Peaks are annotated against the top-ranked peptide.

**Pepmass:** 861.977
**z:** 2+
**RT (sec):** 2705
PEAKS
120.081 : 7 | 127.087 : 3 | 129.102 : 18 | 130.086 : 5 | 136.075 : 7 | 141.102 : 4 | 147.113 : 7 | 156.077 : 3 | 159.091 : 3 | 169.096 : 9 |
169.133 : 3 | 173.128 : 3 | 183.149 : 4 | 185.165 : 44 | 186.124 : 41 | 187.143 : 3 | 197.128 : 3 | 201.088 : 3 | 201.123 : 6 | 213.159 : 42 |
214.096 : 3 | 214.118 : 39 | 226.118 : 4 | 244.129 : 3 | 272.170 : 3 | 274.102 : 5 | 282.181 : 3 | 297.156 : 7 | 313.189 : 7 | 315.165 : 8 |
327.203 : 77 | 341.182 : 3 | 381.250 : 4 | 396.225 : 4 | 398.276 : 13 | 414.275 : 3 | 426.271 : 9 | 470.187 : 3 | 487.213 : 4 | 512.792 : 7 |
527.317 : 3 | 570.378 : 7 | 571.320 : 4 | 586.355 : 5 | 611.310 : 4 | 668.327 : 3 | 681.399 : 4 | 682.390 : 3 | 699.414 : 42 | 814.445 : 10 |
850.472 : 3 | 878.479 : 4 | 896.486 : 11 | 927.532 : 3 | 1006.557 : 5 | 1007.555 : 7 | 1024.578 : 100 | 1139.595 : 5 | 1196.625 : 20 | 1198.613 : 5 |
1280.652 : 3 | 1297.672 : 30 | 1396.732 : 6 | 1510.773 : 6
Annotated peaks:
m/z 147.113: y1
m/z 414.275: y4
m/z 699.414: y6
m/z 814.445: y7
m/z 927.532: y8
m/z 1024.578: y9
m/z 512.792: y9 2+
m/z 1139.595: y10
m/z 1196.625: y11
m/z 1297.672: y12
m/z 1396.732: y13
m/z 1510.773: y14
m/z 213.159: b2
m/z 327.203: b3
m/z 426.271: b4
m/z 527.317: b5
m/z 129.102: y1-H2O
m/z 130.086: y1-NH3
m/z 681.399: y6-H2O
m/z 682.390: y6-NH3
m/z 1007.555: y9-NH3
m/z 1280.652: y12-NH3
m/z 185.165: a2
m/z 398.276: a4
m/z 173.128: int. VT-CO
m/z 186.124: int. VN-CO
m/z 201.123: int. VT
m/z 214.118: int. VN
m/z 274.102: int. TGD
m/z 297.156: int. NVT-H2O
m/z 313.189: int. VNV
m/z 315.165: int. NVT
m/z 611.310: int. PIDER
Top candidate: IVNVTGDPIDERGPIK
Estimated confidence: confident
Not ruled out: none
Chemical formula: C75H127N21O25 | Monoisotopic mass: 1721.9312 Da | Matched intensity: 81% | Bonds covered: 11 of 15 | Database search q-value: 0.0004 | Measured neutral mass: 1721.939 Da | Order taken from the database: I1-V2, E11-R12, G13-I15

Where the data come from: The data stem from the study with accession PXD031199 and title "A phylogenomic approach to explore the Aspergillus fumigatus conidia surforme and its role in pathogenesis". The sample: material: conidial surface peptides (trypsin shaving); medium: potato dextrose agar. The proteins had been digested by trypsin. The experiment used Q Exactive HF as its mass spectrometer.